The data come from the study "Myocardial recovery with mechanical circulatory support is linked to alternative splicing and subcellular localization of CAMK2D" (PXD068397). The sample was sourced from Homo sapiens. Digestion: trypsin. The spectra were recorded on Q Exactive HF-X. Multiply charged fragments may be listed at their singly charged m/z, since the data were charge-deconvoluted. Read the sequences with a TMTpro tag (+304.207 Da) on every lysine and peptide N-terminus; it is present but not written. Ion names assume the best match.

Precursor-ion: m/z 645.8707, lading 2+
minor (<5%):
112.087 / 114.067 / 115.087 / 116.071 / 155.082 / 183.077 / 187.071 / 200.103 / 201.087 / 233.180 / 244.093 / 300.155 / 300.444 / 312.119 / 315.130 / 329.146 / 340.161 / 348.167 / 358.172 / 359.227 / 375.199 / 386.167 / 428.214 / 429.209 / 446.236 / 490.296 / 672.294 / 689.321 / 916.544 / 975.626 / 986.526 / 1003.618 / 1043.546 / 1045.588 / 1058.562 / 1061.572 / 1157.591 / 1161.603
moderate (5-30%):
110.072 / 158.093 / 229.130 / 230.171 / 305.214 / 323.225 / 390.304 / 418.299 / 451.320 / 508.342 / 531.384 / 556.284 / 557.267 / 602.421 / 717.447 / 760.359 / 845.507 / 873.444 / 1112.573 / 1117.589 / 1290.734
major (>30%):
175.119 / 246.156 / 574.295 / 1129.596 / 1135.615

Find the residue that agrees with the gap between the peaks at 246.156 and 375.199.
The gap amounts to 129.043; the matching residue is glutamate (E) at residue mass 129.043.

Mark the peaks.
imm R-NH3: 112.087
y1-NH3: 158.093
y1: 175.119
internal AE-H2O: 183.077
internal AD: 187.071
internal QA: 200.103
internal AE: 201.087
y2-NH3: 229.130
internal DQ: 244.093
y2: 246.156
internal LAD: 300.155
tag ion: 305.214
internal ADQ: 315.130
internal QAE: 329.146
y3-NH3: 358.172
y3: 375.199
internal ADQA: 386.167
a1: 390.304
b1: 418.299
internal LADQ: 428.214
y4-NH3: 429.209
y4: 446.236
b2: 531.384
y5-H2O: 556.284
y5-NH3: 557.267
y5: 574.295
b3: 602.421
y6-NH3: 672.294
y6: 689.321
b4: 717.447
y7: 760.359
b5: 845.507
y8: 873.444
b6: 916.544
b7: 1045.588
precursor: 1290.734

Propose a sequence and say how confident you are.
LLADQAEAR
Posterior probability: 0.99
Next best: -

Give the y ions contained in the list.
y1, y2, y3, y4, y5, y6, y7 and y8.

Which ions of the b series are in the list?
b1, b2, b3, b4, b5, b6 and b7.

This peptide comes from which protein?
Large ribosomal subunit protein eL19 (RPL19, P84098), residues 154 to 162.

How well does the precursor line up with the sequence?
Calculated m/z: 645.8705; error: +0.3 ppm.